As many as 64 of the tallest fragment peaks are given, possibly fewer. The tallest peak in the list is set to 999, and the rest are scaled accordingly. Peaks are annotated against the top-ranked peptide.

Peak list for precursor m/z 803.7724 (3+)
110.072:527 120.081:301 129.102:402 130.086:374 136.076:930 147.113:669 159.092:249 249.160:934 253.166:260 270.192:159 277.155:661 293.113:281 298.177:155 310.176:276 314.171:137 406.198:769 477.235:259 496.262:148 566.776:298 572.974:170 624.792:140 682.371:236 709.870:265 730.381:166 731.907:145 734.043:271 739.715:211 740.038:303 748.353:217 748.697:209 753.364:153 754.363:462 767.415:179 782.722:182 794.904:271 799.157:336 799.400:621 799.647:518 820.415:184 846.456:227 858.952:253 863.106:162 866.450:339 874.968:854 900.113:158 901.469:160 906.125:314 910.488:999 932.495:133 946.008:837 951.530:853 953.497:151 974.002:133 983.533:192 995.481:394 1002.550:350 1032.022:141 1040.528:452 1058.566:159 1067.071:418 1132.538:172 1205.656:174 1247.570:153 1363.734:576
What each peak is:
m/z 147.113: y1
m/z 1205.656: y11
m/z 1363.734: y13
m/z 682.371: y13(2+)
m/z 731.907: y14(2+)
m/z 846.456: y17(2+)
m/z 874.968: y18(2+)
m/z 910.488: y19(2+)
m/z 946.008: y20(2+)
m/z 1002.550: y21(2+)
m/z 1067.071: y22(2+)
m/z 277.155: b2
m/z 406.198: b3
m/z 129.102: y1-18
m/z 130.086: y1-17
m/z 477.235: y4-17
m/z 866.450: y18-17(2+)
m/z 1058.566: b22-18(2+)
m/z 249.160: a2
m/z 293.113: int. YE
m/z 314.171: int. ELA
m/z 120.081: imm. F
m/z 136.076: imm. Y
Candidate: IYELAAGGTAVGTGLNTRIGFAEK - probable
Modifications: none
Precursor mass error: +10.5 ppm
Share of listed intensity explained: 51%
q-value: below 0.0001
Taxon: Mus musculus
Neutral mass: 2408.295 Da
Order not shown by the fragments: I1-Y2, G8-A10, G12-T13, G14-E23
Further peaks fit a co-eluting peptide: LRPEVLQDLREHTEFTDHELQEWYK, charge 4, m/z 803.65; its peaks: b2 270.192, y2 310.176, b8 951.530, y7 995.481, y8 1132.538, y9 1247.570

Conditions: Species: Mus musculus. The sample: strain: C57BL/10J; extract: SDS lysate, MED FASP LysC and trypsin digest. Digestion: trypsin. These are HCD spectra acquired on Q Exactive HF.